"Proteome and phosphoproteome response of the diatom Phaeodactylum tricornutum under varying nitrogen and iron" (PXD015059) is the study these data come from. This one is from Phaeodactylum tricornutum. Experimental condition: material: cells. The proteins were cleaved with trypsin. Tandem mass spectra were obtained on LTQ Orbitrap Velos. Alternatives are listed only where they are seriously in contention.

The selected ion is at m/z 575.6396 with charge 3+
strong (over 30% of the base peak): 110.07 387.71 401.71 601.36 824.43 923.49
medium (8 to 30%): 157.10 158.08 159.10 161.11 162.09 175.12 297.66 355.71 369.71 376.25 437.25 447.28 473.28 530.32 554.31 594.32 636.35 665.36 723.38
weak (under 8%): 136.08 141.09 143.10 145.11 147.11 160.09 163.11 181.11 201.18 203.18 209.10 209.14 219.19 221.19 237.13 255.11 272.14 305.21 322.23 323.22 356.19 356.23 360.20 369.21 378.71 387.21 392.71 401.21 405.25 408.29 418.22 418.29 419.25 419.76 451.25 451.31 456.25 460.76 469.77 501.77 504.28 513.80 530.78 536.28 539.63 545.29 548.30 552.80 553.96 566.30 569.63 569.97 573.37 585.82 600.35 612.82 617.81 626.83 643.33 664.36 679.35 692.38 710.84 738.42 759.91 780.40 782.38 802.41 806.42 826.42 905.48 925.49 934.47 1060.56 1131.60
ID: (+304.21)-AAM(+15.99)AHVTSYLANR
Reliability: 99%
Chemical formula: C67[13C]7H121N22[15N]O22S
Mass error: -0.7 ppm
Intensity explained: 63%
Backbone bonds with an ion: 11 of 12
Neutral mass: 1723.897 Da
Residues the ladder does not order: A11-N12
Fragment annotation: y7 = 824.43 | Imm-H = 110.07 | y8 = 923.49 | b5(2+) = 401.71 | b4-CH4SO = 601.36 | p-CH4SO(3+) = 554.31 | y6 = 723.38 | b4 = 665.36 | b2 = 447.28 | b3 = 594.32 | y1 = 175.12 | y5 = 636.35 | b3-CH4SO = 530.32 | b1 = 376.25 | y4 = 473.28 | internal-AH-CO = 181.11 | y9(2+) = 530.78 | b6(2+) = 451.25 | b8(2+) = 545.29 | y9 = 1060.56 | internal-HV-CO = 209.14 | y7-H2O = 806.42 | y3 = 360.20 | internal-HV = 237.13 | p-NH3(3+) = 569.97 | internal-AH = 209.10 | b7(2+) = 501.77 | b8-H2O(2+) = 536.28 | y10(2+) = 566.30 | b5 = 802.41 | Imm-Y = 136.08 | b5-CH4SO = 738.42 | p-H2O(3+) = 569.63 | b9-H2O(2+) = 617.81 | y8-H2O = 905.48 | y2-NH3 = 272.14 | b5-H2O(2+) = 392.71 | y4-NH3 = 456.25 | b9(2+) = 626.83 | y10 = 1131.60